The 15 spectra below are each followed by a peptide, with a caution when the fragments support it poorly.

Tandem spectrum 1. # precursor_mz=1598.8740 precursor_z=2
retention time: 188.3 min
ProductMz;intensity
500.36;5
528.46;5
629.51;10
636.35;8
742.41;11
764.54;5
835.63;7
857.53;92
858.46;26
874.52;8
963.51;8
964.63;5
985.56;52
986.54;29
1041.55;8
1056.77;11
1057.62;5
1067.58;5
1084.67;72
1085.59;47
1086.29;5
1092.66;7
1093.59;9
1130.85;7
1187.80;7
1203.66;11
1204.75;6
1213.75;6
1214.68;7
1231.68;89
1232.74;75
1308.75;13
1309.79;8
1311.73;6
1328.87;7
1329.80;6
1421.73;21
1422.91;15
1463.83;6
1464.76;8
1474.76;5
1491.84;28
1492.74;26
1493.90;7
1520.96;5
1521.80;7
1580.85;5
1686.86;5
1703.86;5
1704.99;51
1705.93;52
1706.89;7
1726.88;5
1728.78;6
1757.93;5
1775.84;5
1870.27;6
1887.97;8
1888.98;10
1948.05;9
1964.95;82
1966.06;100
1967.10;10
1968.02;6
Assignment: [TMT6plex]-GQLTIDQVFPYPSVLSEEQAQFLK[TMT6plex] selected as M+1, 0.99
Ion assignments: 500.36 = a(3) | 528.46 = b(3) | 629.51 = b(4) | 636.35 = y(3) | 742.41 = b(5) | 764.54 = y(4) | 835.63 = y(5) | 857.53 = b(6) | 858.46 = b(6) isotope | 963.51 = y(6) | 964.63 = y(6) isotope | 985.56 = b(7) | 986.54 = b(7) isotope | 1056.77 = y(16)^2 or a(8) | 1067.58 = b(8)-NH3 | 1084.67 = b(8) | 1085.59 = b(8) isotope | 1092.66 = y(7) | 1203.66 = y(8)-H2O or a(9) | 1213.75 = b(9)-H2O | 1214.68 = b(9)-NH3 | 1231.68 = b(9) | 1232.74 = b(9) isotope | 1308.75 = y(9) | 1309.79 = y(9) isotope | 1311.73 = b(10)-NH3 | 1328.87 = b(10) | 1329.80 = b(10) isotope | 1421.73 = y(10) | 1422.91 = y(10) isotope | 1463.83 = a(11) | 1474.76 = b(11)-NH3 | 1491.84 = b(11) | 1492.74 = b(11) isotope | 1520.96 = y(11) | 1686.86 = y(13)-H2O | 1704.99 = y(13) | 1705.93 = y(13) isotope | 1757.93 = b(14)-NH3 | 1887.97 = b(15) | 1888.98 = b(15) isotope | 1948.05 = y(15)-NH3 | 1964.95 = y(15) | 1966.06 = y(15) isotope

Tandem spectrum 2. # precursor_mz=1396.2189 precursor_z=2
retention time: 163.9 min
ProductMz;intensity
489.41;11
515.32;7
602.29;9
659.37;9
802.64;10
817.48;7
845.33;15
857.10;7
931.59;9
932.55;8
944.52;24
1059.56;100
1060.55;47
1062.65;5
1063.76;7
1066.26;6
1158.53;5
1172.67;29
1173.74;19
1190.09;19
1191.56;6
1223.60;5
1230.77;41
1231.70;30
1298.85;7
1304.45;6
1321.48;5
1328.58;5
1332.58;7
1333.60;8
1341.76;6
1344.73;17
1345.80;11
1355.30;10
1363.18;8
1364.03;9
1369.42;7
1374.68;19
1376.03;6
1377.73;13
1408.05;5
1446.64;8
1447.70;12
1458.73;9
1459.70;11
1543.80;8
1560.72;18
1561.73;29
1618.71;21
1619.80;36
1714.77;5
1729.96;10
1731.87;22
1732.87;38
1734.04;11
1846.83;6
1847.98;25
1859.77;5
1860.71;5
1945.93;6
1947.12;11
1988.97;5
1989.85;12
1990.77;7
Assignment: [TMT6plex]-GVEGSWVDIC[Carbamidomethyl]NNPAMEAEILK[TMT6plex] selected as M+1, 0.98
Ion assignments: 489.41 = y(2) | 515.32 = b(3) | 602.29 = y(3) | 659.37 = b(5) | 802.64 = y(5) | 817.48 = a(6) | 845.33 = b(6) | 931.59 = y(6) | 944.52 = b(7) | 1059.56 = b(8) | 1060.55 = b(8) isotope | 1062.65 = y(7) | 1172.67 = b(9) | 1173.74 = b(9) isotope | 1230.77 = y(9) | 1231.70 = y(9) isotope | 1332.58 = b(10) | 1344.73 = y(10) | 1345.80 = y(10) isotope | 1446.64 = b(11) | 1458.73 = y(11) | 1543.80 = b(12)-NH3 | 1560.72 = b(12) | 1618.71 = y(12) | 1731.87 = y(13) | 1846.83 = y(14) | 1859.77 = b(15) | 1860.71 = b(15) isotope | 1945.93 = y(15) | 1988.97 = b(16)

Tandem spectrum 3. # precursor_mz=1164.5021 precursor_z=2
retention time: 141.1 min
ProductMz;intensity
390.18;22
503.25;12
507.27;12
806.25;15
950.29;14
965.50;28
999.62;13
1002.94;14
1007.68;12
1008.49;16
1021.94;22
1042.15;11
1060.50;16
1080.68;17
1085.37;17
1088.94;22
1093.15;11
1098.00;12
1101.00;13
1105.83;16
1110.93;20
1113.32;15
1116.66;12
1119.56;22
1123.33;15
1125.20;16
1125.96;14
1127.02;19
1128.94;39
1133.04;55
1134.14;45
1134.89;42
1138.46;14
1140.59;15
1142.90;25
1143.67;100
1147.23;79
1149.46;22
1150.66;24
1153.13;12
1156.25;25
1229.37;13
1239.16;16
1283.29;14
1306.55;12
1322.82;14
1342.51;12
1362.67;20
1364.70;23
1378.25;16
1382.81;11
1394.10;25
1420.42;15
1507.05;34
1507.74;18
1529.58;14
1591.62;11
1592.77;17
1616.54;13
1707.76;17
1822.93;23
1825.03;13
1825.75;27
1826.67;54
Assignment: [TMT6plex]-C[Carbamidomethyl]IPISWTC[Carbamidomethyl]DLDDDC[Carbamidomethyl]GDR selected as M+1, 0.35
Ion assignments: 390.18 = b(1) | 503.25 = b(2) | 507.27 = y(4) | 965.50 = y(8) | 1362.67 = b(9)

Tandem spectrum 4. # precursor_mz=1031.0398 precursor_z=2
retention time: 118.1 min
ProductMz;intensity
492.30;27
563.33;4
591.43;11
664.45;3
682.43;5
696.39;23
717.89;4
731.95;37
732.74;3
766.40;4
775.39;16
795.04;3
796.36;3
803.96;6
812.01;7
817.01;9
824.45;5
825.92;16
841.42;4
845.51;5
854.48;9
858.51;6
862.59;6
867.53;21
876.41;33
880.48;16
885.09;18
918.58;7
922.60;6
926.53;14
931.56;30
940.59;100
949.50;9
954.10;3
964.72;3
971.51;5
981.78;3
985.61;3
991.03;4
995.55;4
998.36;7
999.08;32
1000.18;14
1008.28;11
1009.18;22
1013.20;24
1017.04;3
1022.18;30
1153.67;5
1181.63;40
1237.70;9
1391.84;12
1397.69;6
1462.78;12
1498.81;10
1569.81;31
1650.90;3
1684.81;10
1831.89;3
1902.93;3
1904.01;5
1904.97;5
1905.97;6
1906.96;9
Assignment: [TMT6plex]-FDATC[Carbamidomethyl]K[TMT6plex]PLASTTQY, 0.99
Ion assignments: 492.30 = b(2) | 563.33 = b(3) | 664.45 = b(4) | 696.39 = b(8)^2 | 731.95 = b(9)^2 | 766.40 = y(7)-NH3 | 775.39 = b(10)^2 | 796.36 = a(5) | 817.01 = b(11)-H2O^2 | 824.45 = b(5) | 825.92 = b(11)^2 | 862.59 = y(8)-H2O | 867.53 = b(12)-H2O^2 | 876.41 = b(12)^2 | 880.48 = y(8) | 931.56 = b(13)-H2O^2 | 940.59 = b(13)^2 | 1022.18 = precursor-H2O^2 | 1153.67 = a(6) | 1181.63 = b(6) | 1237.70 = y(9) | 1391.84 = b(8) | 1397.69 = y(10) | 1462.78 = b(9) | 1498.81 = y(11) | 1569.81 = y(12) | 1650.90 = b(11) | 1684.81 = y(13)

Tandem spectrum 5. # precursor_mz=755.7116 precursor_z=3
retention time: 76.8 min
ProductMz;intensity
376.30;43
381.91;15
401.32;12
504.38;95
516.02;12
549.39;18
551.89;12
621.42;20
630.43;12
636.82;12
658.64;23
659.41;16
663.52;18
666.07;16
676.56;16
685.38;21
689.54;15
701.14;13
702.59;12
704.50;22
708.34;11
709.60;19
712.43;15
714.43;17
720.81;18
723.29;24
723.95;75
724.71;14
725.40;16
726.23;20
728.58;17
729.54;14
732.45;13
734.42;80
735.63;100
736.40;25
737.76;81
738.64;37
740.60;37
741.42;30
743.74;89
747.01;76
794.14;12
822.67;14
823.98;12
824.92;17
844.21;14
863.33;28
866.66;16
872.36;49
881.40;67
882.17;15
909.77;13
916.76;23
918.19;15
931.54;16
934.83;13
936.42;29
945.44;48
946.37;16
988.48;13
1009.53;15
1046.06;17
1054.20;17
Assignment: GHAYSVTGAEEVESSGSLQK[TMT6plex], 0.99
Ion assignments: 376.30 = y(1) | 504.38 = y(2) | 551.89 = b(11)^2 | 666.07 = b(13)^2 | 704.50 = y(4) | 709.60 = b(14)^2 | 747.01 = y(12)^2 | 824.92 = b(17)^2 | 881.40 = b(18)^2 | 945.44 = b(19)^2

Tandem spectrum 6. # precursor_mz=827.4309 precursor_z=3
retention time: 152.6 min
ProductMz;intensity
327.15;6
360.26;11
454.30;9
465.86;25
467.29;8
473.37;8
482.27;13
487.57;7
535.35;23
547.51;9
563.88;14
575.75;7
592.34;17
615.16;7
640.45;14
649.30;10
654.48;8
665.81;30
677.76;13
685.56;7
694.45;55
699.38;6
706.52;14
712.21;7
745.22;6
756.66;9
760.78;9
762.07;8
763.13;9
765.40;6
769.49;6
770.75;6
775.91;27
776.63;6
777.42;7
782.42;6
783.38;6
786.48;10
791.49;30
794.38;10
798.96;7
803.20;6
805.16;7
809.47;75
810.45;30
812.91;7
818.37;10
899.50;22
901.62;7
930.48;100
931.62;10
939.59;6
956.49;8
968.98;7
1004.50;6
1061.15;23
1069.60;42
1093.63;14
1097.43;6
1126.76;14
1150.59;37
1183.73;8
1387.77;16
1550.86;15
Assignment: [TMT6plex]-ELENALGIGGFGYPAM[Oxidation]AAINAR, 0.99
Ion assignments: 360.26 = y(3) | 454.30 = b(2)-H2O | 465.86 = y(9)^2 | 473.37 = y(4) | 535.35 = b(8)^2 | 547.51 = y(10)^2 | 563.88 = b(9)^2 | 575.75 = y(11)^2 | 592.34 = b(10)^2 | 649.30 = y(12)^2 | 665.81 = b(11)^2 | 677.76 = y(13)^2 | 685.56 = b(12)-H2O^2 | 694.45 = b(12)^2 | 706.52 = y(14)^2 | 763.13 = y(15)^2 | 769.49 = b(5)-NH3 | 775.91 = b(13)^2 | 782.42 = y(16)-H2O^2 | 786.48 = b(5) | 791.49 = y(16)^2 | 899.50 = b(6) | 930.48 = y(9) | 931.62 = y(9) isotope | 939.59 = b(7)-NH3 | 956.49 = b(7) | 968.98 = b(17)^2 | 1004.50 = b(18)^2 | 1061.15 = b(19)^2 | 1069.60 = b(8) | 1093.63 = y(10) | 1126.76 = b(9) | 1150.59 = y(11) | 1183.73 = b(10) | 1387.77 = b(12) | 1550.86 = b(13)

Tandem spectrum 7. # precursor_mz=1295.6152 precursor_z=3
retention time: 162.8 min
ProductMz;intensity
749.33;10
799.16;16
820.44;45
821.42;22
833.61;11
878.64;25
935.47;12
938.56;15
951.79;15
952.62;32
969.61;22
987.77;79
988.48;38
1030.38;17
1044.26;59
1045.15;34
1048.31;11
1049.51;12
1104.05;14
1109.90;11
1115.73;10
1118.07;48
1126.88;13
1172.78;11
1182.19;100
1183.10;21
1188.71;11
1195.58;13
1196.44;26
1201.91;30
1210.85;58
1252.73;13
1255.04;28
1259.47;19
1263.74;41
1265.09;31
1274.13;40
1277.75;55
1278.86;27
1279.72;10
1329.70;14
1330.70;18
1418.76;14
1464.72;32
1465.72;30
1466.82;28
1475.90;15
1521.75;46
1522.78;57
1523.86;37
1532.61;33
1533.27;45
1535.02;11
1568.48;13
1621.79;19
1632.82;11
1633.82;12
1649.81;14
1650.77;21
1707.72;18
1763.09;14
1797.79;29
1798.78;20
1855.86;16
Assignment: [TMT6plex]-LQ[Deamidated]PTGSQC[Carbamidomethyl]VEHEC[Carbamidomethyl]FALFQGPATFLDASQAC[Carbamidomethyl]QR selected as M+1, 0.45 / [TMT6plex]-LQPTGSQ[Deamidated]C[Carbamidomethyl]VEHEC[Carbamidomethyl]FALFQGPATFLDASQAC[Carbamidomethyl]QR selected as M+1, 0.30 / [TMT6plex]-LQPTGSQC[Carbamidomethyl]VEHEC[Carbamidomethyl]FALFQ[Deamidated]GPATFLDASQAC[Carbamidomethyl]QR selected as M+1, 0.05 / [TMT6plex]-LQPTGSQC[Carbamidomethyl]VEHEC[Carbamidomethyl]FALFQGPATFLDASQAC[Carbamidomethyl]QR selected as M+2, 0.05
A deamidated peptide is hard to tell from a heavier isotope of the unmodified one.
Ion assignments (top candidate): 749.33 = y(6) | 799.16 = b(12)^2 | 820.44 = y(7) | 821.42 = y(7) isotope | 935.47 = y(8) | 952.62 = b(14)^2 | 1048.31 = y(9) | 1118.07 = b(17)^2 | 1182.19 = b(18)^2 | 1195.58 = y(10) | 1210.85 = b(19)^2 | 1259.47 = b(20)^2 | 1277.75 = y(22)^2 | 1330.70 = b(10) | 1418.76 = b(23)^2 | 1464.72 = y(13) | 1465.72 = y(13) isotope | 1521.75 = y(14) | 1532.61 = b(25)^2 | 1568.48 = b(26)^2 | 1632.82 = y(15)-NH3 | 1633.82 = y(15)-NH3 isotope | 1649.81 = y(15)

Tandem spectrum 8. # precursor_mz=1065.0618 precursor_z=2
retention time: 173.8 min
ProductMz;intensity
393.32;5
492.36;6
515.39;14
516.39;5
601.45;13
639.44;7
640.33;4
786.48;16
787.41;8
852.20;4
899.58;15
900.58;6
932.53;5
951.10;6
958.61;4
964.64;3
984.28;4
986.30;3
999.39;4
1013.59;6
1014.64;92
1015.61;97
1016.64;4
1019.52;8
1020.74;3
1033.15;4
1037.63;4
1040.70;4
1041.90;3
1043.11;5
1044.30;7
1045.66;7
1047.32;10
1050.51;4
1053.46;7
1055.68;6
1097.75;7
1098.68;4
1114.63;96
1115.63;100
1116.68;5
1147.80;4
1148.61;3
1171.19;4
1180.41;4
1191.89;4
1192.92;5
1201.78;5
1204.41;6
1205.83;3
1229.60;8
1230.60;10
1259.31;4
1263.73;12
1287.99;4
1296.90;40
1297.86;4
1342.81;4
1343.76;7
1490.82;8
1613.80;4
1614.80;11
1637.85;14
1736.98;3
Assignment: [TMT6plex]-YVFFLDPC[Carbamidomethyl]NLDLINR selected as M+1, 0.50 / [TMT6plex]-YVFFLDPC[Carbamidomethyl]N[Deamidated]LDLINR, 0.35 / [TMT6plex]-YVFFLDPC[Carbamidomethyl]NLDLIN[Deamidated]R, 0.10
A deamidated peptide is hard to tell from a heavier isotope of the unmodified one.
Ion assignments (top candidate): 393.32 = b(1) | 492.36 = b(2) | 515.39 = y(4) | 516.39 = y(4) isotope | 639.44 = b(3) | 786.48 = b(4) | 787.41 = b(4) isotope | 899.58 = b(5) | 900.58 = b(5) isotope | 1014.64 = b(6) | 1055.68 = precursor-H2O^2 | 1114.63 = y(9) | 1229.60 = y(10) | 1342.81 = y(11) | 1613.80 = b(11)

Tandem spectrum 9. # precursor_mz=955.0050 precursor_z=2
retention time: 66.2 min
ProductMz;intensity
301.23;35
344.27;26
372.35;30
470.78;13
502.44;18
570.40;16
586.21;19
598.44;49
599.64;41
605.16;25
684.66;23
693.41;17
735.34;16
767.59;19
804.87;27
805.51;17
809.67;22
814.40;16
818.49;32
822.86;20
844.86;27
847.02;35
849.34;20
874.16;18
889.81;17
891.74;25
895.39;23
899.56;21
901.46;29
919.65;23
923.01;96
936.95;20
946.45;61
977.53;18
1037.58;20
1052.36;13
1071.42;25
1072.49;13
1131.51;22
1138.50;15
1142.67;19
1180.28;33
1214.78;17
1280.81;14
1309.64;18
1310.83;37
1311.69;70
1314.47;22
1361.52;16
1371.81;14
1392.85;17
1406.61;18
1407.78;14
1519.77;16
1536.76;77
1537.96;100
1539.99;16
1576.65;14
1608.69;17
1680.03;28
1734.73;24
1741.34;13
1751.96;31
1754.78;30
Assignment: [TMT6plex]-AAEGAAAQNEYEVK[TMT6plex], 0.25
Ion assignments: 301.23 = b(1) | 344.27 = a(2) | 372.35 = b(2) | 767.59 = y(4) | 899.56 = b(8) | 946.45 = precursor-H2O^2 | 1138.50 = y(7) | 1142.67 = b(10) | 1280.81 = y(9) | 1519.77 = y(12)-H2O | 1537.96 = y(12) | 1608.69 = y(13)

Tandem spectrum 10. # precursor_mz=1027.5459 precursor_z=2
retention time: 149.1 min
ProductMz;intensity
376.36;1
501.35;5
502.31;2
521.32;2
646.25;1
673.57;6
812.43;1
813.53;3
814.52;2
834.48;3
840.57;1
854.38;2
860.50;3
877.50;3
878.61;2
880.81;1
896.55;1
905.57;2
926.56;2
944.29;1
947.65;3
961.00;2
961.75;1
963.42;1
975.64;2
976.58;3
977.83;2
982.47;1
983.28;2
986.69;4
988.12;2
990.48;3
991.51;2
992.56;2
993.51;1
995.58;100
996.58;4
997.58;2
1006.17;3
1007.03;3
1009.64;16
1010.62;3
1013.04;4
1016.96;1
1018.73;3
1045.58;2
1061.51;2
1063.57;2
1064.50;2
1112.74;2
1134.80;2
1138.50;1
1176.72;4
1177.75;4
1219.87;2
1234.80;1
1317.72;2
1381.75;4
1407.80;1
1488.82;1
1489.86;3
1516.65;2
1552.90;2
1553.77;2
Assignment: [TMT6plex]-GVDWFASAIGM[Oxidation]PAEK[TMT6plex] selected as M+1, 0.85
Ion assignments: 376.36 = y(1) | 501.35 = b(3) | 502.31 = b(3) isotope | 673.57 = y(4) | 834.48 = b(5) | 860.50 = y(6)-NH3 | 990.48 = y(7) | 1063.57 = b(8) | 1064.50 = b(8) isotope | 1176.72 = b(9)

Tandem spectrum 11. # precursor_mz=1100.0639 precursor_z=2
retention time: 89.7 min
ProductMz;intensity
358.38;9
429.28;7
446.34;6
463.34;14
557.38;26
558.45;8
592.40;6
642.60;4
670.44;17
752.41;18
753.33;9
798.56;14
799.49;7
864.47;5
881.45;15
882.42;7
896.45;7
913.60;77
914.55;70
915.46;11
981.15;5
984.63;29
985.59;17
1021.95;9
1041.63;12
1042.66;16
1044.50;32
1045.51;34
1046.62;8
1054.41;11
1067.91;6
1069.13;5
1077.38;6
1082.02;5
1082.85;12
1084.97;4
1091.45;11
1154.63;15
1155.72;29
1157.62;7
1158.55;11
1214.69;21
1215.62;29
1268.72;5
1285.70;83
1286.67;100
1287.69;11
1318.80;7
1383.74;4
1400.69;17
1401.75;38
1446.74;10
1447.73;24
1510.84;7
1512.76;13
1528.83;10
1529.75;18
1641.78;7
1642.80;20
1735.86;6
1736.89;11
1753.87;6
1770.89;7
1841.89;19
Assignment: [TMT6plex]-QAQLQDAGIYEC[Carbamidomethyl]ESK[TMT6plex] selected as M+1, 0.99
Ion assignments: 358.38 = b(1) or y(1)-H2O | 429.28 = b(2) | 446.34 = y(2)-NH3 | 463.34 = y(2) | 557.38 = b(3) | 558.45 = b(3) isotope | 592.40 = y(3) | 670.44 = b(4) | 752.41 = y(4) | 753.33 = y(4) isotope | 798.56 = b(5) | 799.49 = b(5) isotope | 864.47 = y(5)-NH3 | 881.45 = y(5) | 882.42 = y(5) isotope | 896.45 = b(6)-NH3 | 913.60 = b(6) | 984.63 = b(7) | 985.59 = b(7) isotope | 1041.63 = b(8) | 1044.50 = y(6) | 1154.63 = b(9) | 1157.62 = y(7) | 1214.69 = y(8) | 1268.72 = y(9)-NH3 | 1285.70 = y(9) | 1383.74 = y(10)-NH3 | 1400.69 = y(10) | 1446.74 = b(11) | 1510.84 = y(11)-H2O | 1528.83 = y(11) | 1641.78 = y(12) | 1735.86 = b(13)

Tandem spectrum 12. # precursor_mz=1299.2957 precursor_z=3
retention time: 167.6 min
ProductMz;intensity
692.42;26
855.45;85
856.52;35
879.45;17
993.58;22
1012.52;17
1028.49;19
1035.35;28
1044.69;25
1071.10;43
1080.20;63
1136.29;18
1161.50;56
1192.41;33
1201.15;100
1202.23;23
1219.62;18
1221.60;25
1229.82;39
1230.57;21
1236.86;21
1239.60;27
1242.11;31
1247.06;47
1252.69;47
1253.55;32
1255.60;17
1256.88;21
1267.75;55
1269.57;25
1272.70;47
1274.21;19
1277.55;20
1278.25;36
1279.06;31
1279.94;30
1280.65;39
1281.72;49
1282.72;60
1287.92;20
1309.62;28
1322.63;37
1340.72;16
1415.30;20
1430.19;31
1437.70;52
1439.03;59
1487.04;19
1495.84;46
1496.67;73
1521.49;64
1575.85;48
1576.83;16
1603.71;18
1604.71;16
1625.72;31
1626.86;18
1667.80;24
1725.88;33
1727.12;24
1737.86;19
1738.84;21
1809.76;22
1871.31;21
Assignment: [TMT6plex]-SEVFYPGETVVHGPGEATALEWGPNTWMVEYGR selected as M+1, 0.85
Ion assignments: 692.42 = b(4) | 855.45 = b(5) | 856.52 = b(5) isotope | 993.58 = b(17)^2 | 1035.35 = b(18)-H2O^2 | 1136.29 = b(20)^2 | 1161.50 = y(21)^2 | 1221.60 = b(9)-H2O | 1229.82 = y(22)^2 | 1239.60 = b(9) | 1252.69 = y(10) | 1253.55 = y(10) isotope | 1309.62 = y(11) | 1322.63 = b(23)^2 | 1437.70 = b(11) | 1495.84 = y(12) | 1737.86 = y(14) | 1738.84 = y(14) isotope

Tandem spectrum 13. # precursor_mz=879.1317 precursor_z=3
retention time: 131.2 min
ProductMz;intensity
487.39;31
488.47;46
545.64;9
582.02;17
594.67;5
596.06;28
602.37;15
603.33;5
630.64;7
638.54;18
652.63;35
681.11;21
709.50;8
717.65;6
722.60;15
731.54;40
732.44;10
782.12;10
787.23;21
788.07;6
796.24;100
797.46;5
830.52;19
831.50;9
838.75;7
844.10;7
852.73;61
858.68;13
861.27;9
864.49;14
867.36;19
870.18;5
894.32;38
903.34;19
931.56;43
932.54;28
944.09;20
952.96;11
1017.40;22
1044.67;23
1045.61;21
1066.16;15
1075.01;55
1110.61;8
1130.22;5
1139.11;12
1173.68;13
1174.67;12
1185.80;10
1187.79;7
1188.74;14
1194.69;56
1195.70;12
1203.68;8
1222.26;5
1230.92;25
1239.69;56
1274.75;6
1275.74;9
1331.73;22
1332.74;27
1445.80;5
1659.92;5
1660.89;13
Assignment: [TMT6plex]-SPADSLSSAAGASELSAEGAGK[TMT6plex]GR selected as M+1, 0.45
Ion assignments: 652.63 = y(11)^2 | 731.54 = y(13)^2 | 903.34 = y(7) | 1044.67 = y(9)-NH3 | 1173.68 = b(11) | 1230.92 = b(23)^2 | 1331.73 = b(13) | 1660.89 = y(16) or b(16)

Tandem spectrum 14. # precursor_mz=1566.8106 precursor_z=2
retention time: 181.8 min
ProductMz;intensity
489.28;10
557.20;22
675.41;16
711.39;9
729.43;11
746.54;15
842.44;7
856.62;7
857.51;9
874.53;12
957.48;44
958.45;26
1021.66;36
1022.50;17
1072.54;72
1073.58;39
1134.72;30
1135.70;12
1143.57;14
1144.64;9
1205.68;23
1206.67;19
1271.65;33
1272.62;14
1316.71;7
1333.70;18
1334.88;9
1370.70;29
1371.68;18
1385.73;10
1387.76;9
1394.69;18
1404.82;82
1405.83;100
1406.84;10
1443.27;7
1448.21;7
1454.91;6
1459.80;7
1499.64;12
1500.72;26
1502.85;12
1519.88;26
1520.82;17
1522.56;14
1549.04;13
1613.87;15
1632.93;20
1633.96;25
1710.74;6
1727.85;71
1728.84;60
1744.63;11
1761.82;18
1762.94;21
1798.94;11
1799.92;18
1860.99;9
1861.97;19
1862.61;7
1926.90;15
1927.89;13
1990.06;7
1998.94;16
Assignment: [TMT6plex]-DPDTAIDDAQ[Deamidated]VELDAQALFQAGELK[TMT6plex], 0.45 / [TMT6plex]-DPDTAIDDAQVELDAQALFQAGELK[TMT6plex] selected as M+1, 0.40 / [TMT6plex]-DPDTAIDDAQVELDAQ[Deamidated]ALFQAGELK[TMT6plex], 0.05
A deamidated peptide is hard to tell from a heavier isotope of the unmodified one.
Ion assignments (top candidate): 489.28 = y(2) | 557.20 = b(3) | 675.41 = y(4) | 711.39 = b(5)-H2O | 729.43 = b(5) | 746.54 = y(5) | 842.44 = b(6) | 856.62 = y(6)-H2O | 857.51 = y(6)-NH3 | 874.53 = y(6) | 957.48 = b(7) | 958.45 = b(7) isotope | 1021.66 = y(7) | 1022.50 = y(7) isotope | 1072.54 = b(8) | 1073.58 = b(8) isotope | 1134.72 = y(8) | 1135.70 = y(8) isotope | 1143.57 = b(9) | 1144.64 = b(9) isotope | 1205.68 = y(9) | 1206.67 = y(9) isotope | 1272.62 = b(10) | 1316.71 = y(10)-NH3 | 1333.70 = y(10) | 1334.88 = y(10) isotope | 1371.68 = b(11) | 1385.73 = y(24)-H2O^2 | 1387.76 = y(11)-NH3 | 1394.69 = y(24)^2 | 1404.82 = y(11) | 1500.72 = b(12) | 1502.85 = y(12)-NH3 | 1519.88 = y(12) | 1520.82 = y(12) isotope | 1613.87 = b(13) | 1632.93 = y(13) | 1633.96 = y(13) isotope | 1710.74 = b(14)-H2O | 1799.92 = b(15) | 1860.99 = y(15) | 1990.06 = y(16) | 1998.94 = b(17)

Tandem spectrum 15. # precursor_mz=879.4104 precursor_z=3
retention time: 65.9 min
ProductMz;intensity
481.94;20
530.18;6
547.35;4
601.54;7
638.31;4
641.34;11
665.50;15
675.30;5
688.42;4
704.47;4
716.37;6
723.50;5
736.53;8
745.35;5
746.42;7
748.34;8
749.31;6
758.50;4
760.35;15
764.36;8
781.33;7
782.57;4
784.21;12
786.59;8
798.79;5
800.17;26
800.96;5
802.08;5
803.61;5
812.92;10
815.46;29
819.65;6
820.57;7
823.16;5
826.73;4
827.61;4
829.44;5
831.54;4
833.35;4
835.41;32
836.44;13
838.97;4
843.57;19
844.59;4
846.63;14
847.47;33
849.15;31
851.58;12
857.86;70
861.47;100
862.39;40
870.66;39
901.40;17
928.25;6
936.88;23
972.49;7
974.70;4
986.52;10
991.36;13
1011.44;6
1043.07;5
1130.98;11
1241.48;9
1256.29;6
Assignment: [TMT6plex]-YRNPSN[Deamidated]C[Carbamidomethyl]YGEESNAVC[Carbamidomethyl]EK[TMT6plex], 0.70 / [TMT6plex]-YRNPSNC[Carbamidomethyl]YGEESN[Deamidated]AVC[Carbamidomethyl]EK[TMT6plex], 0.15 / [TMT6plex]-YRN[Deamidated]PSNC[Carbamidomethyl]YGEESNAVC[Carbamidomethyl]EK[TMT6plex], 0.10
These differ only in where the modification sits.
Ion assignments (top candidate): 481.94 = b(6)^2 | 665.50 = y(3) | 736.53 = b(10)^2 | 746.42 = y(4)-H2O | 760.35 = b(4) | 764.36 = y(4) | 835.41 = y(5) | 836.44 = y(5) isotope | 847.47 = b(5) | 901.40 = b(13)^2 | 936.88 = b(14)^2 | 986.52 = b(15)^2 | 1130.98 = b(17)^2

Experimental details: Material from Mus musculus was analysed. Biotinylated probe pulldowns from NIH3T3 cell lysates; on-bead reduction, alkylation and trypsin digestion; C18 stage-tip desalting; TMT6/TMT10 labelling or label-free; Orbitrap Eclipse with real-time search and Q Exactive HF. Experimental condition: strain: NIH3T3; material: cell lysate; extract: biotinylated 20(S)-hydroxycholesterol probe pulldown; method: TMT6plex labelling, real-time search. The proteins had been digested by trypsin. Fragmentation = CID. Fragment m/z values are accurate only to about 0.5.